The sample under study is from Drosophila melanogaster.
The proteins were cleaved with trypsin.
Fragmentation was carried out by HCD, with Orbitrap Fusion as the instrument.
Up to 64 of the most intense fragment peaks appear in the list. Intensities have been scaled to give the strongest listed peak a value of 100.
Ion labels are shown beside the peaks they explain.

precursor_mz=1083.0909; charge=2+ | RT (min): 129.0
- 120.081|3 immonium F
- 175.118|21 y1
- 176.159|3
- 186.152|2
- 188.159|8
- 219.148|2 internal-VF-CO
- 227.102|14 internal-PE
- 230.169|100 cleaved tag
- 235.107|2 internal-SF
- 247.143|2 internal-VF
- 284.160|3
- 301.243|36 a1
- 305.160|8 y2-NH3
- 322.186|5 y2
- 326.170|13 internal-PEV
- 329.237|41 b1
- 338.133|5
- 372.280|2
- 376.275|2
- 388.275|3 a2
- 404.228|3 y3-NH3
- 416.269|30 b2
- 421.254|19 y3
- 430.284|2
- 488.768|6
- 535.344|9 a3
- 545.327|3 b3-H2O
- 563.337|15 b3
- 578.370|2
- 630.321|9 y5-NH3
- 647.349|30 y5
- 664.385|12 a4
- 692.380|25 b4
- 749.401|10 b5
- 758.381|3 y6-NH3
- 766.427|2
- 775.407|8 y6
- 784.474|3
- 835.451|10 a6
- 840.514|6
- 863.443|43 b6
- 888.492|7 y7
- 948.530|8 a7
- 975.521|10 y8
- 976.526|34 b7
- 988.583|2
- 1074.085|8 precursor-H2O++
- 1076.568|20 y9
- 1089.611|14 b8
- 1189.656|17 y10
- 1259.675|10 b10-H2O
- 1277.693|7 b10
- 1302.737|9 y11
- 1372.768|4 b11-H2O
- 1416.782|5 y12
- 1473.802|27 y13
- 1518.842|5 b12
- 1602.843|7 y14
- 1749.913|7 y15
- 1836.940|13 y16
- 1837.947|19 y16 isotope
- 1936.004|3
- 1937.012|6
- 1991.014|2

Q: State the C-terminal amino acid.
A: Arginine, written R.

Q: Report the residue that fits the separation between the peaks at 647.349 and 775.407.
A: Gap of 128.058 observed, consistent with residue mass 128.059 for glutamine (Q).

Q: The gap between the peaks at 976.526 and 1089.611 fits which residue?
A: A difference of 113.085 is observed; it matches leucine or isoleucine (L/I), residue mass 113.084.

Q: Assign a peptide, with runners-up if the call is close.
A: [+229.1629]-VSFEGNLLTSIQPEVFR
Match probability: 99%
Competing matches: none close

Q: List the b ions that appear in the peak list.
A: b1, b2, b3, b4, b5, b6, b7, b8, b10 and b12.

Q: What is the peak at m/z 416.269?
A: The peak at m/z 416.269 is assigned to b2, which represents the first 2 residues (VS), charge 1+.